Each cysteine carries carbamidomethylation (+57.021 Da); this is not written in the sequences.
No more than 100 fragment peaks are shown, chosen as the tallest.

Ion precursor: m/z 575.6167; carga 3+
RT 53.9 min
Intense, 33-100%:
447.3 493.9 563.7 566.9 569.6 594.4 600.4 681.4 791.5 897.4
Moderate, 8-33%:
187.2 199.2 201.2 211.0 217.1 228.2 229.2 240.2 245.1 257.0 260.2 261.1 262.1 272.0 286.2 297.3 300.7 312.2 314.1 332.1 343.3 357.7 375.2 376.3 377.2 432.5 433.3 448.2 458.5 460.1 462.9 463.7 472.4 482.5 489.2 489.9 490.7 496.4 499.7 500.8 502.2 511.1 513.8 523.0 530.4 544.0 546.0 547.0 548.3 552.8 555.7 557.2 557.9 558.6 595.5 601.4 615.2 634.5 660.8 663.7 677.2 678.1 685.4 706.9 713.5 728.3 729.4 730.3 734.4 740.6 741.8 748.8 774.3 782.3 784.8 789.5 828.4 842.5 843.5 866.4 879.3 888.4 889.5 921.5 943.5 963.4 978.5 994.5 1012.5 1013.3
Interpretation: ARFPQLDDTSFANSR [99%]
Molecular formula: C74H113N23O25
Calculated mass: 1723.8278 Da
Intensity explained: 36%
Bonds covered: 10 of 14
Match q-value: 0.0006
Organism: Mus musculus
Fragment matches: {"parent-H2O+++": 569.6, "b5": 600.4, "y6": 681.4, "y4": 447.3, "y5": 594.4, "y10++": 563.7, "y8": 897.4, "b3": 375.2, "b6": 713.5, "b8": 943.5, "b9++": 523.0, "y9": 1012.5, "b5++": 300.7, "b7": 828.4, "b2": 228.2, "y3": 376.3, "b8++ or b4": 472.4, "y7": 782.3, "y9 M+1": 1013.3, "y5 M+1": 595.5, "b5 M+1": 601.4, "y4 M+1": 448.2}

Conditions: The sample was obtained from Mus musculus. Peptides were generated by digestion with trypsin. Fragmentation was carried out by HCD, with Orbitrap Eclipse as the instrument. Fragment masses are of low resolution, good to about 0.5 m/z.